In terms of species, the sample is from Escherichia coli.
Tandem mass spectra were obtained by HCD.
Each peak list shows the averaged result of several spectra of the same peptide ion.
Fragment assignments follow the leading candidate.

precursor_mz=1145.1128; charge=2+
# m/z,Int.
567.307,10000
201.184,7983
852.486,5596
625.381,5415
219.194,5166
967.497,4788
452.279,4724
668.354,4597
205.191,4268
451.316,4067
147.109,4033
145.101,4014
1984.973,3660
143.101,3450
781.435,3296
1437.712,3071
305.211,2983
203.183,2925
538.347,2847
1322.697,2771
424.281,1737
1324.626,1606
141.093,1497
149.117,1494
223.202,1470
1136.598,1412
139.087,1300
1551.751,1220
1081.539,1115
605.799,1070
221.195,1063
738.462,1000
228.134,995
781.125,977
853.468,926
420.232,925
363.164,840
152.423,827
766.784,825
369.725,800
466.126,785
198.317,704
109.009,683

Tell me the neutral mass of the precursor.
The calculation (m/z − 1.00728) × 2 returns 2288.211 Da.

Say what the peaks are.
451.32 [y1 +K(itraq8)] | 538.35 [y2 +S] | 625.38 [y3 +S] | 738.46 [y4 +I] | 452.28 [b1 +(itraq8)-F] | 567.31 [b2 +D] | 668.35 [b3 +T] | 781.44 [b4 +I] | 967.50 [b6 +AD] | 1081.54 [b7 +N] | 1324.63 [b9 +EN] | 1437.71 [b10 +L] | 1551.75 [b11 +N] | 424.28 [a1] | 1136.60 [parent-NH3(2+)] | 228.13 [int(NL)] | 305.21 [cleaved tag]

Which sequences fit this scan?
(itraq8)-FDTIADNENLNISSK(itraq8) - firm, 99%